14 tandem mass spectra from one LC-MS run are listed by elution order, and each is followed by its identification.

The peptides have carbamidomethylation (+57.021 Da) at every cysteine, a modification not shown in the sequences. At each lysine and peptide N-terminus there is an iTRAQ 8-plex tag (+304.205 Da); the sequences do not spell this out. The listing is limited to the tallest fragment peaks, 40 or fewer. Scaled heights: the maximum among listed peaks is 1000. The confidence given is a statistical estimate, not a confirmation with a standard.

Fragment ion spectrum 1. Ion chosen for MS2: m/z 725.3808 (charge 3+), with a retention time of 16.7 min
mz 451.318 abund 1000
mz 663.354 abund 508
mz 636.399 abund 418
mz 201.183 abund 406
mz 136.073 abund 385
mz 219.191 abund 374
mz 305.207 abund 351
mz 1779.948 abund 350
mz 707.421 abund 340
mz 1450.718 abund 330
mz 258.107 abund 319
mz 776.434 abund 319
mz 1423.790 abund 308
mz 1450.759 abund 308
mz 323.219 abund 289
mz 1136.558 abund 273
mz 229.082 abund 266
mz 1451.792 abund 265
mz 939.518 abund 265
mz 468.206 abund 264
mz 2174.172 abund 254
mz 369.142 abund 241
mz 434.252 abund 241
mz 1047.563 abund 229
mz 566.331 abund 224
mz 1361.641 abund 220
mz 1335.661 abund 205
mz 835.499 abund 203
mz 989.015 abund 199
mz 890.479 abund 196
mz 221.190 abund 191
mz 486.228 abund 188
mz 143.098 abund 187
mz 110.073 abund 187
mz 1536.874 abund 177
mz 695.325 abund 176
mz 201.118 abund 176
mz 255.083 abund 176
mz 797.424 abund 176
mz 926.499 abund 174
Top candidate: ETQIYVASGQVYGGQNR
How sure: probable, 90%
Explained intensity: 18%; Backbone bonds with an ion: 5 of 16; Residues whose order the peaks leave open: T2-Q3, A7-R17
Assignments: 663.354 b3, 136.073 imm(Y), 776.434 b4, 1136.558 y11, 939.518 b5, 434.252 b1

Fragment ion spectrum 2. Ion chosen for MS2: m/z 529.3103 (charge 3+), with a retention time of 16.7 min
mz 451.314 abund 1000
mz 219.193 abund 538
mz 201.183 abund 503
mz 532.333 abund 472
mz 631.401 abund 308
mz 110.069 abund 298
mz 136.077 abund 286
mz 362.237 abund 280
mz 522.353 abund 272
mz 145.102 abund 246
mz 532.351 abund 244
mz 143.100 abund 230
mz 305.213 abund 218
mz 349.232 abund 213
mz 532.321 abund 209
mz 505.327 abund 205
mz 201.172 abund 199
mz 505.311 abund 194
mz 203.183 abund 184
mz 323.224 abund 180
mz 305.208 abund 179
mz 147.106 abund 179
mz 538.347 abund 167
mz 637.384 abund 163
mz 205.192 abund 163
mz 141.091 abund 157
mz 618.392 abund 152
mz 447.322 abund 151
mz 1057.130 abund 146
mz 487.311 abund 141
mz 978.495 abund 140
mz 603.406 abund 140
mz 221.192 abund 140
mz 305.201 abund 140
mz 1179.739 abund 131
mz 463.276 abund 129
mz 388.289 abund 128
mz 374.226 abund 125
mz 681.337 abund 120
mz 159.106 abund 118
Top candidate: GIGVFGNDAK
How sure: secure, 99%
Explained intensity: 33%; Backbone bonds with an ion: 6 of 9; Residues whose order the peaks leave open: I2-G3, F5-N7
Assignments: 451.314 y1, 532.333 b3, 631.401 b4, 362.237 b1, 522.353 y2, 505.327 y2-NH3, 637.384 y3, 447.322 a2, 603.406 a4

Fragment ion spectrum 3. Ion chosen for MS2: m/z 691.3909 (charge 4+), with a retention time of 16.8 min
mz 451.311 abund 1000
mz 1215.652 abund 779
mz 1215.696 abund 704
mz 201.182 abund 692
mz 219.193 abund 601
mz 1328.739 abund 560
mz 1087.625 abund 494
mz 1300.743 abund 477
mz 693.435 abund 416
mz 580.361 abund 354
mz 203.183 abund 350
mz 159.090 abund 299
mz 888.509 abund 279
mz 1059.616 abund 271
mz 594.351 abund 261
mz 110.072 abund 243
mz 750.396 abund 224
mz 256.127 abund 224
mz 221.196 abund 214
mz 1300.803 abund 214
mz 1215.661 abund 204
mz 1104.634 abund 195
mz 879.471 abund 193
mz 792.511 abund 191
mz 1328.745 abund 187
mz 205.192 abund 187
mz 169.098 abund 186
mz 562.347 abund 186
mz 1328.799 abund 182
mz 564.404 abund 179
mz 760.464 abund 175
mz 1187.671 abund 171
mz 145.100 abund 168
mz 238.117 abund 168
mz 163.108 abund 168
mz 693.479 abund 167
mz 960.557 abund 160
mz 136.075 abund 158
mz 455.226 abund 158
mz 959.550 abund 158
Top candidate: REGLQAQQIPASAQSTVLEK
How sure: secure, 99%
Explained intensity: 42%; Backbone bonds with an ion: 10 of 19; Residues whose order the peaks leave open: R1-L4, P10-T16
Assignments: 451.311 y1, 1087.625 b7, 1300.743 a9, 693.435 y3, 580.361 y2, 888.509 b5, 1059.616 a7, 256.127 PAS internal, 1215.661 b8, 792.511 y4, 1328.745 b9, 562.347 y2-H2O, 760.464 b4, 1187.671 a8, 238.117 PAS-H2O internal, 960.557 b6 isotope, 959.550 b6

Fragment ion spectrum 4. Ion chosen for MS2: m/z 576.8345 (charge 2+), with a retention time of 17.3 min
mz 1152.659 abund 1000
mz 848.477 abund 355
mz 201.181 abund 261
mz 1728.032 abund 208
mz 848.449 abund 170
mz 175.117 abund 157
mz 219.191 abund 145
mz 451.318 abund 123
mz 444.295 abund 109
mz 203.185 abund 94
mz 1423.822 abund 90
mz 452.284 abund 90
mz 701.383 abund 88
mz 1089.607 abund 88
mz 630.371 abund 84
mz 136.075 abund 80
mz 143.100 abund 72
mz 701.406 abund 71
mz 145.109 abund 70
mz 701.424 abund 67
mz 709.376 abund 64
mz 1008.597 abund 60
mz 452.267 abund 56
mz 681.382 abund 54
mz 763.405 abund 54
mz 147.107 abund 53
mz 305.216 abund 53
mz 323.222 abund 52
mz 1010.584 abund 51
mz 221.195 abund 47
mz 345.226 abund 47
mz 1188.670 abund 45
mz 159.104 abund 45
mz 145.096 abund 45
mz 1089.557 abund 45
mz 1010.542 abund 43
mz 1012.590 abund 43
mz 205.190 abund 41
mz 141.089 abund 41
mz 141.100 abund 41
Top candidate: FAGEVGIR
How sure: probable, 90%
Explained intensity: 37%; Backbone bonds with an ion: 4 of 7; Residues whose order the peaks leave open: A2-E4, G6-I7
Assignments: 1152.659 precursor, 175.117 y1, 444.295 y4, 452.284 b1, 701.383 y7, 709.376 b4, 681.382 a4, 345.226 y3

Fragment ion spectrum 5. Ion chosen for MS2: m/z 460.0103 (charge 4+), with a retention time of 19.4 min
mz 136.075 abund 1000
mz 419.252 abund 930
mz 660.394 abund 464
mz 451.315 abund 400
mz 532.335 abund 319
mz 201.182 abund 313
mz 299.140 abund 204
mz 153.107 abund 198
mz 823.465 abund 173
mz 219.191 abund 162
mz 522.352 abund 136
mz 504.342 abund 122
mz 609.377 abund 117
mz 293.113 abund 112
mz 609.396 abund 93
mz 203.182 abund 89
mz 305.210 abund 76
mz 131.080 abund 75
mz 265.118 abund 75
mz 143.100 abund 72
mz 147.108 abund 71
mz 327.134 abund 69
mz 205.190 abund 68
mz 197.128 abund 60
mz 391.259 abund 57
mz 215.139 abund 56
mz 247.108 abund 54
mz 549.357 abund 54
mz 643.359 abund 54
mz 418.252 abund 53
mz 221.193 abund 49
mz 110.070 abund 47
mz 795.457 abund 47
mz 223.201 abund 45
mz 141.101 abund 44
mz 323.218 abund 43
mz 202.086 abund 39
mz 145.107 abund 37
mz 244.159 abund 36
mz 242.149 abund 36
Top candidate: NLQYYEISAK
How sure: secure, 99%
Explained intensity: 64%; Backbone bonds with an ion: 6 of 9; Residues whose order the peaks leave open: Y4-I7
Assignments: 136.075 imm(Y), 419.252 b1, 660.394 b3, 451.315 y1, 532.335 b2, 522.352 y2, 504.342 a2, 609.377 y3, 293.113 YE internal, 305.210 tag ion, 265.118 YE-CO internal, 327.134 YY internal, 391.259 a1, 242.149 LQ internal

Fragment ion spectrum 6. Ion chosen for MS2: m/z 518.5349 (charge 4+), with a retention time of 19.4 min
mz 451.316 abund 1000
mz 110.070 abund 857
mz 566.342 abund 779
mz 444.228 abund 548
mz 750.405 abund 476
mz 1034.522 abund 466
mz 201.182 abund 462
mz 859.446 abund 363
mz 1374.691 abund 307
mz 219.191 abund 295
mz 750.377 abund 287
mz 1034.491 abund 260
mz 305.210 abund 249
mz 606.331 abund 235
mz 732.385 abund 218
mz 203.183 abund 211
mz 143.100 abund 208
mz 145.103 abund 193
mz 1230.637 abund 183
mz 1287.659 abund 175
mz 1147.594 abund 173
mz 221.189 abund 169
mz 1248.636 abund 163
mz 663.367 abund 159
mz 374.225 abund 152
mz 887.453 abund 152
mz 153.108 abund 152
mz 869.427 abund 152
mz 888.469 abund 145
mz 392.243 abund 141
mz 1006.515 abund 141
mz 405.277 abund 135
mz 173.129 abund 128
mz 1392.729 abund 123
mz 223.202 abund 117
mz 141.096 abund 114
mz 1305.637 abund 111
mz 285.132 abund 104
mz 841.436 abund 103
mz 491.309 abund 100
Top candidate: SVDGSHFLTGSLDK
How sure: secure, 99%
Explained intensity: 66%; Backbone bonds with an ion: 12 of 13; Residues whose order the peaks leave open: G10-S11
Assignments: 451.316 y1, 110.070 imm(H), 566.342 y2, 444.228 b6++, 750.405 b5, 1034.522 b7, 1374.691 b11-H2O, 305.210 tag ion, 606.331 b3, 732.385 b5-H2O, 1230.637 b9-H2O, 1287.659 b10-H2O, 1147.594 b8, 1248.636 b9, 663.367 b4, 887.453 b6, 869.427 b6-H2O, 392.243 b1, 1006.515 a7, 1392.729 b11, 285.132 HF internal, 491.309 b2

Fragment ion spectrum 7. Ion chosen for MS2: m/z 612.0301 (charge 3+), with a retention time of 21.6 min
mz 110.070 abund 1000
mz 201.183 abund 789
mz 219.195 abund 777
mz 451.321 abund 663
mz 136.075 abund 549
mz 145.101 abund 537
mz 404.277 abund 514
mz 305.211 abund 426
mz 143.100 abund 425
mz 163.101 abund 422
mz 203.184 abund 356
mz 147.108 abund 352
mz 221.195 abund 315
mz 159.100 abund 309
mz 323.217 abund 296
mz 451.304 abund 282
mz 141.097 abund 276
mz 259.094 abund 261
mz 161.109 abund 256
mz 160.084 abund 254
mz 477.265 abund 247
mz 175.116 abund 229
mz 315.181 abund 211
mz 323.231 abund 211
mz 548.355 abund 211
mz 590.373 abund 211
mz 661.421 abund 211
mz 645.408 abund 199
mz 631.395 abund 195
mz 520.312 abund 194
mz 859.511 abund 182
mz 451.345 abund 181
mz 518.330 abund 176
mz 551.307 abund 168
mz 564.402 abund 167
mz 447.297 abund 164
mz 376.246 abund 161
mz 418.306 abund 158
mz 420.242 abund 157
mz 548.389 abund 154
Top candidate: VSVAESVVNPPK
How sure: probable, 90%
Explained intensity: 18%; Backbone bonds with an ion: 5 of 11; Residues whose order the peaks leave open: S2-V3, E5-N9
Assignments: 451.321 y1, 404.277 b1, 305.211 tag ion, 323.217 y3++, 590.373 b3, 661.421 b4

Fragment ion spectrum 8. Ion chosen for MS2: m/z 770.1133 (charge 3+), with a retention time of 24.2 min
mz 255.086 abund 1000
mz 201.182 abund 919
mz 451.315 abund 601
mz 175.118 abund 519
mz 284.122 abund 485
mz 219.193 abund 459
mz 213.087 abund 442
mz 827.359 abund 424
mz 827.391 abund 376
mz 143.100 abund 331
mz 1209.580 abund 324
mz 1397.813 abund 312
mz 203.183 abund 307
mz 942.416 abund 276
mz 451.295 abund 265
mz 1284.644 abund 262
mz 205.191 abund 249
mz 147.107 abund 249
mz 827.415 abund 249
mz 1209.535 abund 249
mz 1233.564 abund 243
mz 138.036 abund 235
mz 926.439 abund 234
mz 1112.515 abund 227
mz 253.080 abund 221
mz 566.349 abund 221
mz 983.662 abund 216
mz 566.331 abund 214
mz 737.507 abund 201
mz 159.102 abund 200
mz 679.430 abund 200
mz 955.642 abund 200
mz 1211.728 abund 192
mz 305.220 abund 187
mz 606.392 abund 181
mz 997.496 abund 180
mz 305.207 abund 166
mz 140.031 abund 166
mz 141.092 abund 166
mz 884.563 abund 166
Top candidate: KFVLDGEMTIDK
How sure: secure, 99%
Explained intensity: 17%; Backbone bonds with an ion: 7 of 11; Residues whose order the peaks leave open: F2-V3, L4-D5, G6-E7, M8-T9
Assignments: 451.315 y1, 1397.813 b7, 566.349 y2, 983.662 b3, 737.507 b1, 679.430 y3, 955.642 a3, 606.392 b5++

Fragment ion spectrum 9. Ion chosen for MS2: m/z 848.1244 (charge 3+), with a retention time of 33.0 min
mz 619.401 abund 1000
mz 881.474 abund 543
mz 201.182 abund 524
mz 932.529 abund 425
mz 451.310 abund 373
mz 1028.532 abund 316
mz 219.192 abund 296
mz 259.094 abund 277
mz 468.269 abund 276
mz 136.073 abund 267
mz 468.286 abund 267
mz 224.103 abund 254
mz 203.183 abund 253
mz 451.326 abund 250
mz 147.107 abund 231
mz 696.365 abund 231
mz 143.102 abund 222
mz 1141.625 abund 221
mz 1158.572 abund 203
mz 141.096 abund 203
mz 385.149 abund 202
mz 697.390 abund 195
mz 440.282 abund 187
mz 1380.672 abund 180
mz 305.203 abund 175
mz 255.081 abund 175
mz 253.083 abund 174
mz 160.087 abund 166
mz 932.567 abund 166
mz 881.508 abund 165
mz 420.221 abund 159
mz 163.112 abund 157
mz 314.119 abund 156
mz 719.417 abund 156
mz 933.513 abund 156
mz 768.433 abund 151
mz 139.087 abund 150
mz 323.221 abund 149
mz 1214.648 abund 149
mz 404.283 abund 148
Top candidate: YIDANFEGPSLVPTDPAK
How sure: probable, 90%
Explained intensity: 36%; Backbone bonds with an ion: 6 of 17; Residues whose order the peaks leave open: I2-N5, E7-V12, P13-D15, P16-A17
Assignments: 619.401 y3, 881.474 b5, 932.529 y6, 451.310 y1, 1028.532 b6, 468.269 b1, 136.073 imm(Y), 440.282 a1, 1380.672 b10-H2O

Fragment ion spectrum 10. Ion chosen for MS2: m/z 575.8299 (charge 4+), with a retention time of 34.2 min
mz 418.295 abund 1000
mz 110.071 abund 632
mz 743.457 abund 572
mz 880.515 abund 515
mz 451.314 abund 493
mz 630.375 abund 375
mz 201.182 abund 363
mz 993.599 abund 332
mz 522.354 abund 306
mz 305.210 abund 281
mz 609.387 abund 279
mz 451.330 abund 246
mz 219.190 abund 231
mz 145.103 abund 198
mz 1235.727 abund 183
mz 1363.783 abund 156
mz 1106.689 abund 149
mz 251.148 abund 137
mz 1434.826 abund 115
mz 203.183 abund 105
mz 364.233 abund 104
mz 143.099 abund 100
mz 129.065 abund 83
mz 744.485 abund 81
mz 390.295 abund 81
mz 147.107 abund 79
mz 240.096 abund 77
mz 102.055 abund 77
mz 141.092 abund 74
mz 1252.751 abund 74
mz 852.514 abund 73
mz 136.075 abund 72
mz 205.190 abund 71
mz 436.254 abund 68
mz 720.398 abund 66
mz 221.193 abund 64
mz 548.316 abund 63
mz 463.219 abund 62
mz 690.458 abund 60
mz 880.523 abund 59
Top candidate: IPDLHLLEQAEQSAK
How sure: secure, 99%
Explained intensity: 65%; Backbone bonds with an ion: 12 of 14; Residues whose order the peaks leave open: P2-D3, E11-Q12
Assignments: 418.295 b1, 110.071 imm(H), 743.457 b4, 451.314 y1, 630.375 b3, 993.599 b6, 522.354 y2, 305.210 tag ion, 609.387 y3, 1235.727 b8, 1363.783 b9, 1106.689 b7, 251.148 LH internal, 1434.826 b10, 364.233 LHL internal, 390.295 a1, 102.055 imm(E), 880.523 b5

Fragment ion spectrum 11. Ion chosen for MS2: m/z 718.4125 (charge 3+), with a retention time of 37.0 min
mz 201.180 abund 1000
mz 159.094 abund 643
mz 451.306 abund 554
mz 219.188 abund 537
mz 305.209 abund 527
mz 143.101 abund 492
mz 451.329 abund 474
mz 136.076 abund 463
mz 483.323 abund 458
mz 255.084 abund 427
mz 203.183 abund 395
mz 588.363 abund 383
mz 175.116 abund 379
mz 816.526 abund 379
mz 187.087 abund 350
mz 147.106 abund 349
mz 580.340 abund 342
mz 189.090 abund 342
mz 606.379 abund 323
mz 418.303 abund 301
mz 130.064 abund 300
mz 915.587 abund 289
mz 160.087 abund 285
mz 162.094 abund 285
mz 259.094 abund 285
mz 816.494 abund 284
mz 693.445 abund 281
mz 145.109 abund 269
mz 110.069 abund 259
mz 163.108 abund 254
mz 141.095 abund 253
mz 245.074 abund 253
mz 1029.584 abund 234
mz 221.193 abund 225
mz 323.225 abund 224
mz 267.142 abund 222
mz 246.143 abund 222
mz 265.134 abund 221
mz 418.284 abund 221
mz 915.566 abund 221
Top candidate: ITSPLVVDEAMLEK
How sure: probable, 90%
Explained intensity: 17%; Backbone bonds with an ion: 6 of 13; Residues whose order the peaks leave open: T2-S3, P4-L5, V7-M11, L12-E13
Assignments: 451.329 y1, 588.363 b3-H2O, 816.526 b5, 606.379 b3, 418.303 b1, 915.587 b6, 693.445 y3

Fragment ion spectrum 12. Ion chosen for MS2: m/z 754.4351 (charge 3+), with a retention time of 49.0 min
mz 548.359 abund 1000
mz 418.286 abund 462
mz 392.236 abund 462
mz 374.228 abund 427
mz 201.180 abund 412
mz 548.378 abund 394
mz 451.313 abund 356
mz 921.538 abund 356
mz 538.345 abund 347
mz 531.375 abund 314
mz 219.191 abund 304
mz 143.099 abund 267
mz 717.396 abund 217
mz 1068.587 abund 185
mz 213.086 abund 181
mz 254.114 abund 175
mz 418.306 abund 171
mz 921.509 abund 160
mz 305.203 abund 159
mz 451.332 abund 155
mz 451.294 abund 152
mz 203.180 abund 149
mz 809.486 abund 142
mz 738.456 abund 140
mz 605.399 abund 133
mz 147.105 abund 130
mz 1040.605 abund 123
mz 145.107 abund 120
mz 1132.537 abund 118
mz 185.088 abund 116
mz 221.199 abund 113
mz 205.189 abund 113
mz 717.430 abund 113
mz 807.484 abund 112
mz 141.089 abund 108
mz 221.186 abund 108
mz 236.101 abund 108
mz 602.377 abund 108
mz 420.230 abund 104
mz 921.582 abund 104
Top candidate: LIFENFPSSIASLSK
How sure: secure, 99%
Explained intensity: 16%; Backbone bonds with an ion: 6 of 14; Residues whose order the peaks leave open: L1-I2, F3-E4, N5-F6, P7-A11, S12-L13
Assignments: 451.313 y1, 538.345 y2, 531.375 b2, 1068.587 b6, 738.456 y4, 807.484 b4

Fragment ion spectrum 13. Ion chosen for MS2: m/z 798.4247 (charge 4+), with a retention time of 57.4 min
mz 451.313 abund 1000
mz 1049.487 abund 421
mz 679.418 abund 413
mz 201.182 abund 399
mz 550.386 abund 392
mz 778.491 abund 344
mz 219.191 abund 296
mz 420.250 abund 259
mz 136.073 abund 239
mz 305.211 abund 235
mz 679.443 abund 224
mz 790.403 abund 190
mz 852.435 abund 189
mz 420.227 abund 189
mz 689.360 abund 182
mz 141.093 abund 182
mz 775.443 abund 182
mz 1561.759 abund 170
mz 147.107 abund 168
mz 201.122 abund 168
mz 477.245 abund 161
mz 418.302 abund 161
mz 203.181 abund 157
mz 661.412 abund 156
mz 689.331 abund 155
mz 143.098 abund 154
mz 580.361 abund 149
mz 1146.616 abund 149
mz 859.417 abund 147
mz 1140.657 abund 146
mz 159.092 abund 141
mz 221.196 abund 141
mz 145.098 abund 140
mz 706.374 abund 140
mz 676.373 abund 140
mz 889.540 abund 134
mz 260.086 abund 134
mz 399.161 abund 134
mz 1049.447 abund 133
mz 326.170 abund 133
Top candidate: IEEVLEELDLPEQFHSGDIIEK
How sure: probable, 90%
Explained intensity: 28%; Backbone bonds with an ion: 7 of 21; Residues whose order the peaks leave open: L5-E7, L8-L10, P11-I20
Assignments: 451.313 y1, 305.211 tag ion, 852.435 y12++, 775.443 b4, 418.302 b1, 580.361 y2, 1146.616 b7, 676.373 b3, 260.086 SGD internal, 326.170 DLP internal

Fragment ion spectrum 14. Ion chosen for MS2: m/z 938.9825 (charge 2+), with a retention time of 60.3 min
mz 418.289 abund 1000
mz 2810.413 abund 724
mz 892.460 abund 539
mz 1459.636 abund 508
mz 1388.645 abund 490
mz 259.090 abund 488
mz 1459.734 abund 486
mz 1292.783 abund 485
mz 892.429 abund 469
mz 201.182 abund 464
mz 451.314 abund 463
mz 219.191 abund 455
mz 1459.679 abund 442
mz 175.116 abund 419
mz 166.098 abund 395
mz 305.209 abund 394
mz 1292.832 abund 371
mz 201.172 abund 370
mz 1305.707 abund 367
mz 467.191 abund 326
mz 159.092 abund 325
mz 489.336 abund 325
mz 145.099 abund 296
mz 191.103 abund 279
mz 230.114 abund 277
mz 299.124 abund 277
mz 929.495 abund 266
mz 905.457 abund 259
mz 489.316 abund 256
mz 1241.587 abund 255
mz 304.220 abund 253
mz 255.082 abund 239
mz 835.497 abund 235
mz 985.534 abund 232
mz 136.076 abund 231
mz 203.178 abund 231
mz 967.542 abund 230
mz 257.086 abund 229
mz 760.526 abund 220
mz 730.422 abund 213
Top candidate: LAFFSDMENLVMR
How sure: probable, 90%
Explained intensity: 25%; Backbone bonds with an ion: 5 of 12; Residues whose order the peaks leave open: F4-D6, M7-M12
Assignments: 418.289 b1, 1388.645 y11, 892.429 y7, 1459.679 y12, 175.116 y1, 489.336 b2, 1241.587 y10, 985.534 b6

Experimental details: The sample is from Arachis hypogaea. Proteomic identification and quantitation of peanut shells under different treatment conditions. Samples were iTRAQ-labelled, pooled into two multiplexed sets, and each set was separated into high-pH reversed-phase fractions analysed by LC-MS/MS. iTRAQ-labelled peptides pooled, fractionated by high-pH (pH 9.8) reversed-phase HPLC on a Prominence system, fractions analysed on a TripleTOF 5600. Experimental condition: run type: fraction series; material: shell; extract: high-pH reversed-phase peptide fraction; itraq channels: mixed treatment conditions. Digestion enzyme: trypsin. Instrument = TripleTOF 5600.